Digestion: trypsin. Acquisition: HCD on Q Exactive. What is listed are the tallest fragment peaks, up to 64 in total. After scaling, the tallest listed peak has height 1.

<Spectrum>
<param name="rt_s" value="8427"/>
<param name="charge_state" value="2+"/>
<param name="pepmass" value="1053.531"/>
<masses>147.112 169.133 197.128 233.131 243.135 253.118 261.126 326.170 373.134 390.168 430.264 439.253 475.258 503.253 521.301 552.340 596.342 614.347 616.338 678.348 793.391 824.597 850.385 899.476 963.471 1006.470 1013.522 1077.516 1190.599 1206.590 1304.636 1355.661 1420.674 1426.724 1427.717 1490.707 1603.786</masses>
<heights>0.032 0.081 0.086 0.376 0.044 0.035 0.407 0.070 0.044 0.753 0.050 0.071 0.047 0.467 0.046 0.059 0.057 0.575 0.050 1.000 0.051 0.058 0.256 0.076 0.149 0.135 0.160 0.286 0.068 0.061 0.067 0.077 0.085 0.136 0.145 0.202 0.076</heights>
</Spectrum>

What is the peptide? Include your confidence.
* M(ox)IELLADNINLGDPSSM(ox)LK - confident, 99%

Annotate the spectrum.
147.11 (y1) | 197.13 (b2-CH4SO) | 233.13 (a2) | 243.14 (internal IE) | 261.13 (b2) | 326.17 (b3-CH4SO) | 390.17 (b3) | 430.26 (y4-CH4SO) | 439.25 (b4-CH4SO) | 475.26 (a4) | 503.25 (b4) | 552.34 (b5-CH4SO) | 614.35 (y6-CH4SO) | 616.34 (b5) | 678.35 (y6) | 850.39 (y8) | 899.48 (y9-CH4SO) | 963.47 (y9) | 1013.52 (y10-CH4SO) | 1077.52 (y10) | 1190.60 (y11) | 1304.64 (y12) | 1490.71 (y14) | 1603.79 (y15)

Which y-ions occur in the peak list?
y1, y6, y8, y9, y10, y11, y12, y14 and y15.